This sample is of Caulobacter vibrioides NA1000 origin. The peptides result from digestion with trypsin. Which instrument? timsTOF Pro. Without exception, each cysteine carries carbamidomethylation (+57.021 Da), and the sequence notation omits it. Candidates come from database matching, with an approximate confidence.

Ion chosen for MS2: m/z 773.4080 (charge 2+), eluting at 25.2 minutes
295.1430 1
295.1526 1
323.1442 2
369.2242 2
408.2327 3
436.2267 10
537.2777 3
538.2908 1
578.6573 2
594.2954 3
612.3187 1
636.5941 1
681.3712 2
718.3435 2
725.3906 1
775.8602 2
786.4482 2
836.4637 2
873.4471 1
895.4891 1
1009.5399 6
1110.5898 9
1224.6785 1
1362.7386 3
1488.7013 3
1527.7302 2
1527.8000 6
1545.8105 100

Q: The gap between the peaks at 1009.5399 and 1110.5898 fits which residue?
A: That is a gap of 101.0499, so it matches threonine (T) (residue mass 101.0477).

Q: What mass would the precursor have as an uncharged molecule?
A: Take the m/z, subtract 1.00728, multiply what remains by 2, and you get 1544.801 Da.

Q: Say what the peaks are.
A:
295.1526,a4+
323.1442,b4+
369.2242,y3+
408.2327,a5+
436.2267,b5+
537.2777,b6+
594.2954,b7+
612.3187,y5+
725.3906,y6+
895.4891,y8+
1009.5399,y10+
1110.5898,y11+
1545.8105,p+

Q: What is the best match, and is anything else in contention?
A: GGAHITGGGLIENPPR (very high)

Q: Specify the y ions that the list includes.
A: y3, y5, y6, y8, y10 and y11.

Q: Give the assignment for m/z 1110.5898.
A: For m/z 1110.5898, the assignment is y11+: the last 11 residues (TGGGLIENPPR), charge 1+.

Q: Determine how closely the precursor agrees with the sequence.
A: Against the calculated m/z of 773.4102, the error is -2.9 ppm.

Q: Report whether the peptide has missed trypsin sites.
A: Zero.